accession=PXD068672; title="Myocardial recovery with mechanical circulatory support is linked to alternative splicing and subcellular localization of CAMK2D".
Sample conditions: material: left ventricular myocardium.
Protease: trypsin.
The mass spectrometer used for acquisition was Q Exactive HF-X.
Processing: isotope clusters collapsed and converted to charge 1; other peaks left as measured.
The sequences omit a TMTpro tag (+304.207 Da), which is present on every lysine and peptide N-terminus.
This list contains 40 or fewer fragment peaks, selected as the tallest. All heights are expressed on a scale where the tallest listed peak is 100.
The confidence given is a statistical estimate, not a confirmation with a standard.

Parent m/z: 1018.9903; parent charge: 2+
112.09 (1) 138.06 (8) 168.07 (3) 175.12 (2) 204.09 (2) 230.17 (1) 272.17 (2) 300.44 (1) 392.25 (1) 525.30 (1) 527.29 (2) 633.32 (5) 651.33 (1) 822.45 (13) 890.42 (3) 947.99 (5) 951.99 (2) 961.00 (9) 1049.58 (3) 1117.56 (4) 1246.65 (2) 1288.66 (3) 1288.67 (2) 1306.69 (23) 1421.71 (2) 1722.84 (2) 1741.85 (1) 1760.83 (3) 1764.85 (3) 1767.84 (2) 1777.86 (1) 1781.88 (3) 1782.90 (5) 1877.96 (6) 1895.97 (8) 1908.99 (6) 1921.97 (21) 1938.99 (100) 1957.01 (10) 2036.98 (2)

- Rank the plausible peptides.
    SGS(+79.97)DAGEARPPTPASPR (confidence 90%)
  S(+79.97)GSDAGEARPPTPASPR (confidence 10%)
Too few site-determining ions to place the modification firmly.

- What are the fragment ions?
  y1+ +R (175.12), y2+ +P (272.17), y5+ +PAS (527.29), y8+ +PPT (822.45), y10+ +AR (1049.58), y10++ (525.30), y13+ +AGE (1306.69), y14+ +D (1421.71), b1+ +S (392.25), y13-H2O+ (1288.67), b4-H3PO4+ (633.32), b7-H3PO4+ (890.42), b9-H3PO4+ (1117.56), parent+ (2036.98), Imm-R-NH3 (112.09)